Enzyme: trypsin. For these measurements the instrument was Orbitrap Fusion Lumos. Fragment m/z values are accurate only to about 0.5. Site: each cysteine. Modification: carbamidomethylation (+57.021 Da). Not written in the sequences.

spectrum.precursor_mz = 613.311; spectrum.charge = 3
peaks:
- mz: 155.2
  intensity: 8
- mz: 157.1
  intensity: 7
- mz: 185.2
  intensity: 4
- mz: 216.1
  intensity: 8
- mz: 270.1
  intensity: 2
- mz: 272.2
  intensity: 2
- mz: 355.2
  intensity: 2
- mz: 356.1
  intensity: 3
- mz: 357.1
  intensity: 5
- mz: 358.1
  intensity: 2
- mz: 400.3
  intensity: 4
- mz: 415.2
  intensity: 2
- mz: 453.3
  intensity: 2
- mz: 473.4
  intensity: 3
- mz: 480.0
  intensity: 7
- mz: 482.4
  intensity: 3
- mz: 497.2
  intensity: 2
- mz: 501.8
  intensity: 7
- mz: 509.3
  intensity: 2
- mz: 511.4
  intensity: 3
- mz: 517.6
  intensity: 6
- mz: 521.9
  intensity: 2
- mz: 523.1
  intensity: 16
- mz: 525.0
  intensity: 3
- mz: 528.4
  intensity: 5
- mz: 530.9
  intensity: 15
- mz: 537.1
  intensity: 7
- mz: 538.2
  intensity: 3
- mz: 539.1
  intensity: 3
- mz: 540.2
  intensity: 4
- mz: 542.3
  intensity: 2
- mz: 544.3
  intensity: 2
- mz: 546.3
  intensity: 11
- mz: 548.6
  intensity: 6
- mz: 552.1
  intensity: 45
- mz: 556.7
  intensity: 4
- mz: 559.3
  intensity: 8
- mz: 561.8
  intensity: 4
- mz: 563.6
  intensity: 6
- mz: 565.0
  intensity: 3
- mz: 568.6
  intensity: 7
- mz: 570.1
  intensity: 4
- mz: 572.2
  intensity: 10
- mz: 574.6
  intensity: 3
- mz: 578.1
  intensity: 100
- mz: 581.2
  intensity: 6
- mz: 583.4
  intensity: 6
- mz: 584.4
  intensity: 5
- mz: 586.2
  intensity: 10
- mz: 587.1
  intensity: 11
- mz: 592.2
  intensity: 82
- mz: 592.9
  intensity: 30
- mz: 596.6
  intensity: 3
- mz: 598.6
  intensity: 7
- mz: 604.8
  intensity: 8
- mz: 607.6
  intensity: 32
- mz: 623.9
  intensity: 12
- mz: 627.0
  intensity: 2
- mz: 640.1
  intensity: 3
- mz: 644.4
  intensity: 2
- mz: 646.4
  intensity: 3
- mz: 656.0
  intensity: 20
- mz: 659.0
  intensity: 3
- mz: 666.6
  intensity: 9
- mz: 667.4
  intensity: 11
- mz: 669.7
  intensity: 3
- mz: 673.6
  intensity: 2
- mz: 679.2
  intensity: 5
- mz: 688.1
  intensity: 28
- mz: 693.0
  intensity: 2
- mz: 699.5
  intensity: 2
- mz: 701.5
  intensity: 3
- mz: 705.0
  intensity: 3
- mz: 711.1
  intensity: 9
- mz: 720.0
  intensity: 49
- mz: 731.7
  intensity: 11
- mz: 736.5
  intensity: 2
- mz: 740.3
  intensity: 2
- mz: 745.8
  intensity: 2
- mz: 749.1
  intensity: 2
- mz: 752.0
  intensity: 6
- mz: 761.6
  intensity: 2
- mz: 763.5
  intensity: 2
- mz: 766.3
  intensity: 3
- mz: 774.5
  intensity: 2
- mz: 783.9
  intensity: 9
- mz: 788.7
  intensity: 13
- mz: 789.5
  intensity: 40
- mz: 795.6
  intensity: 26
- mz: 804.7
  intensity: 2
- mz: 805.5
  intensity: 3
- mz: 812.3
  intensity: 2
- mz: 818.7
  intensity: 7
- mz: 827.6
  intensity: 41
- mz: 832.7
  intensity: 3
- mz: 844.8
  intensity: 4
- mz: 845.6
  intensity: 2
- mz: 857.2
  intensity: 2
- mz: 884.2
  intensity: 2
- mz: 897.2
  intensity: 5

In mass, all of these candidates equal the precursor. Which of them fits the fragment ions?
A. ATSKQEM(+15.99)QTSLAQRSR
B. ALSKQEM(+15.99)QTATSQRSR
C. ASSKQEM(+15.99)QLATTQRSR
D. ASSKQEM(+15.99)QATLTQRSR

Best fit: B
Matched b and y ions stand at 8 for A, 18 for B, 11 for C and 11 for D.

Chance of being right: 99%
Fragment assignments: b(2) at 185.2, b(3) at 272.2, y(13) 3+ at 523.1, y(4) at 546.3, y(14) 3+ at 552.1, p-H2O 3+ at 607.6, y(11) 2+ at 656.0, b(13) 2+ or y(12)-H2O 2+ at 711.1, y(12) 2+ at 720.0, y(13) 2+ at 783.9, y(7) at 805.5, y(14) 2+ at 827.6